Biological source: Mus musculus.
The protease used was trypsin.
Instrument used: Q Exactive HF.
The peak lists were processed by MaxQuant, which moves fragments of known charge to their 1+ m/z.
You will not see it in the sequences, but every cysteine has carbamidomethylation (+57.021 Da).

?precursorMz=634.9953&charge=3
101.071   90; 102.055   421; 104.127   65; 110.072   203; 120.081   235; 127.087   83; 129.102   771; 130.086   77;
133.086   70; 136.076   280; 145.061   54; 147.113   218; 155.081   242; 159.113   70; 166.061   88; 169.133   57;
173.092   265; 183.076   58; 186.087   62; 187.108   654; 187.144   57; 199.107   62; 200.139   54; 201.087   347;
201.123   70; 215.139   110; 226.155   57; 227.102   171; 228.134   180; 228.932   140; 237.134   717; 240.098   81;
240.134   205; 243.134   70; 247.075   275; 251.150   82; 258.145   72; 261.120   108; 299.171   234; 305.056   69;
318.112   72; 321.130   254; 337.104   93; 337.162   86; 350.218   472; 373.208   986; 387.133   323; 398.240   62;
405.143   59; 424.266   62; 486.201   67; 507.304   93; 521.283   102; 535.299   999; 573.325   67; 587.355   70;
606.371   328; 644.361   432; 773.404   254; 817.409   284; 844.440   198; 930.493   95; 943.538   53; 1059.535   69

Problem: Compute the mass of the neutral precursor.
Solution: 1901.964 Da, which is the difference m/z − 1.00728 multiplied by 3.

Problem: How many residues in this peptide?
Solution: Its length is 17 residues.

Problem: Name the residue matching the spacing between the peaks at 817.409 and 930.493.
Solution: The peaks are 113.084 apart, matching leucine or isoleucine (L/I) with residue mass 113.084.

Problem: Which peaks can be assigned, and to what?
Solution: 147.113: y1+ | 373.208: y3+ | 187.108: y3++ | 573.325: y5+ | 644.361: y6+ | 773.404: y7+ | 844.440: y8+ | 226.155: b2+ | 587.355: b5+ | 817.409: b7+ | 930.493: b8+ | 1059.535: b9+ | 129.102: y1-H2O+ | 130.086: y1-NH3+ | 258.145: y2-H2O+ | 102.055: E immonium | 136.076: Y immonium

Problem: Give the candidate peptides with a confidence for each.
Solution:
  KPYVVN[+0.9840]DLEAEASLPEK | 0.95